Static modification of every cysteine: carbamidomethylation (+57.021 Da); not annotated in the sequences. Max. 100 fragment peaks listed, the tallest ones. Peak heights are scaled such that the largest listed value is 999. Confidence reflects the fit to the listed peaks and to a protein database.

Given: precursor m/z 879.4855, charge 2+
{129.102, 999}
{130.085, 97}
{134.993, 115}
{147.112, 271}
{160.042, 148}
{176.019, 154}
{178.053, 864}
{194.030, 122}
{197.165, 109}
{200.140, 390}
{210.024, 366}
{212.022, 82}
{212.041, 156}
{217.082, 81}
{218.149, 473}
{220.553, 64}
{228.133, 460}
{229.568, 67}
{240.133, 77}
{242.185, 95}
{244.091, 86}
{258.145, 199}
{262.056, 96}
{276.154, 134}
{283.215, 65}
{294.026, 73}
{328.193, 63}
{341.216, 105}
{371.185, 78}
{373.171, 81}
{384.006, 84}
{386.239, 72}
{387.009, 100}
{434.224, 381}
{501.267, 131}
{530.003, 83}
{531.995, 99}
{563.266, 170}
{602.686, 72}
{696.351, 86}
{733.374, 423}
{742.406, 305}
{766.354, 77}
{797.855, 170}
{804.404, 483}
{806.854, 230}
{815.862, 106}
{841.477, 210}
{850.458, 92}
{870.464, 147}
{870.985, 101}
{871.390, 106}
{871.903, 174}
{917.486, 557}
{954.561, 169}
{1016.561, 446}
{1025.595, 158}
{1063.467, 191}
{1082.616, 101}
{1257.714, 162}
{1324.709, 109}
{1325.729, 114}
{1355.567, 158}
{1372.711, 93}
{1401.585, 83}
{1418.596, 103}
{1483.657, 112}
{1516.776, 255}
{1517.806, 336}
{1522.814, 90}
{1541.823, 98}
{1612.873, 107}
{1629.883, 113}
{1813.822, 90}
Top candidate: KLGSDQLVLAGLESEAK
Certainty: secure
Formula: C76H132N20O27
Calculated monoisotopic mass: 1756.9571 Da
Error: -0.4 ppm
Explained intensity: 53%
Backbone bonds with an ion: 13 of 16
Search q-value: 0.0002
Neutral mass: 1756.956 Da
Order not fixed by the main ion series: G3-S4, Q6-L7, S14-E15
Annotated peaks: 147.112: y1 | 218.149: y2 | 434.224: y4 | 563.266: y5 | 733.374: y7 | 804.404: y8 | 917.486: y9 | 1016.561: y10 | 1257.714: y12 | 1372.711: y13 | 1516.776: y15 | 1629.883: y16 | 242.185: b2 | 386.239: b4 | 501.267: b5 | 742.406: b7 | 841.477: b8 | 954.561: b9 | 1025.595: b10 | 1082.616: b11 | 129.102: y1-H2O | 130.085: y1-NH3 | 200.140: y2-H2O | 1522.814: b15-H2O | 217.082: ES internal | 240.133: LGS-H2O internal | 244.091: DQ internal | 258.145: LGS internal | 341.216: QLV internal | 373.171: LGSD internal

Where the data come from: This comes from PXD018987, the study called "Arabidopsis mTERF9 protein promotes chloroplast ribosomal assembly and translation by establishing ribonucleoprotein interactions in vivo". Taxonomy: Arabidopsis thaliana. The protease used was trypsin. The measurements were made on Q Exactive.